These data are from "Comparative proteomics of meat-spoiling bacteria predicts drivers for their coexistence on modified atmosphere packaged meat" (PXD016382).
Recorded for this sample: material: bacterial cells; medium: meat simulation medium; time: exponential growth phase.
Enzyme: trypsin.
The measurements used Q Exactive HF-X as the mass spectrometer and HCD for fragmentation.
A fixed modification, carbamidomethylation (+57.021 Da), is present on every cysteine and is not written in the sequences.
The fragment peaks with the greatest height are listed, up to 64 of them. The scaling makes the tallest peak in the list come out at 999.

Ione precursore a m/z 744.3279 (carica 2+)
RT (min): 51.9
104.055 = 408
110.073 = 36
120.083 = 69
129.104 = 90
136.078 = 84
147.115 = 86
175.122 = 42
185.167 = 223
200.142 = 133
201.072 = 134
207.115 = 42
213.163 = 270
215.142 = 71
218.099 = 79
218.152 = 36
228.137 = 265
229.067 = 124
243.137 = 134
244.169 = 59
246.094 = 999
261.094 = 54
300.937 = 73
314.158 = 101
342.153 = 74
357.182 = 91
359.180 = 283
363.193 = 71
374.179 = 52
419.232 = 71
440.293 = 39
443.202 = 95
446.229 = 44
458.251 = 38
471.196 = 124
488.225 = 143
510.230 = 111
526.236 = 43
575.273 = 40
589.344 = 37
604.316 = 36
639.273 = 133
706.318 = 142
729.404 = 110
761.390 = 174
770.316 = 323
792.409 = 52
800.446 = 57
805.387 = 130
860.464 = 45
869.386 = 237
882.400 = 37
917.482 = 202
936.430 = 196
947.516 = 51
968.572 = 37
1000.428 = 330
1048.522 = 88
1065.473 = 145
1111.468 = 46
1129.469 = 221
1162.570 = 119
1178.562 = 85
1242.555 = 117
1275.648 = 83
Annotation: 246.094 [b2] | 104.055 [imm(M)] | 1000.428 [y8] | 770.316 [y6] | 359.180 [b3] | 228.137 [NL internal] | 869.386 [y7] | 1129.469 [y9] | 936.430 [y8-CH4SO] | 1065.473 [y9-CH4SO] | 488.225 [b4] | 706.318 [y6-CH4SO] | 243.137 [LE internal] | 639.273 [y5] | 200.142 [NL-CO internal] | 805.387 [y7-CH4SO] | 229.067 [b2-NH3] | 471.196 [b4-NH3] | 1242.555 [y10] | 510.230 [y4] | 357.182 [NLE internal] | 129.104 [y1-H2O] | 147.115 [y1] | 1178.562 [y10-CH4SO] | 218.099 [a2] | 342.153 [b3-NH3] | 215.142 [LE-CO internal] | 363.193 [y3] | 261.094 [EM internal] | 374.179 [LEM internal] | 1111.468 [y9-H2O] | 446.229 [y4-CH4SO] | 575.273 [y5-CH4SO]
Matches:
  MNLEMVMEM[+15.9949]TDK, 99%
Modified residues: oxidation on M9
Formula: C59H102N14O22S4
Matched intensity: 68%
Backbone bonds with an ion: 9 of 11
From protein: phosphoenolpyruvate--glycerone phosphotransferase (dhaM, A0A2R8A4K7)
Species: Carnobacterium divergens
Precursor neutral mass: 1486.641 Da
Order taken from the database: M1-N2, T10-D11